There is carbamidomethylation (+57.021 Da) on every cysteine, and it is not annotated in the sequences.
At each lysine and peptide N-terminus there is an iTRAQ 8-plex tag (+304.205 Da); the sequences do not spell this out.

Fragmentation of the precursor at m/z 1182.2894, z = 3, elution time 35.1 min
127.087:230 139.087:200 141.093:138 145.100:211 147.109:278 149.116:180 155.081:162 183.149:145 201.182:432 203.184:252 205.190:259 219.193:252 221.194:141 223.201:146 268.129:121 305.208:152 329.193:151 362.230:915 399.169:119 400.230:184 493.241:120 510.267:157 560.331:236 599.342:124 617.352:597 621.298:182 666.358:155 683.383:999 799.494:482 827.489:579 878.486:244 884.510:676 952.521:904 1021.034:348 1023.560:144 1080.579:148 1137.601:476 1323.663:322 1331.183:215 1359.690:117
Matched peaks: 329.193 is y3, 400.230 is y4, 683.383 is y7, 952.521 is y10, 1023.560 is y11, 1080.579 is y12, 1137.601 is y13, 1323.663 is y15, 878.486 is y16++, 1021.034 is y19++, 1331.183 is y26++, 1359.690 is y27++, 362.230 is b1, 560.331 is b3, 617.352 is b4, 827.489 is b6, 884.510 is b7, 666.358 is y7-NH3, 599.342 is b4-H2O, 799.494 is a6, 127.087 is int(GP-CO), 155.081 is int(GP), 268.129 is int(GPP(ox)), 493.241 is int(PP(ox)GPAG)
First choice: GPTGPIGPP(ox)GPAGQP(ox)GDKGEGGAP(ox)GVP(ox)GIAGPR (confidence 30%)
Observed mass: 3543.846 Da

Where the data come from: Material from Capra hircus was analysed. The sample: strain: Anhui white goat; material: ovary; itraq mix: prepubertal and pubertal ovaries. The proteins were cleaved with trypsin. Which instrument? Q Exactive HF.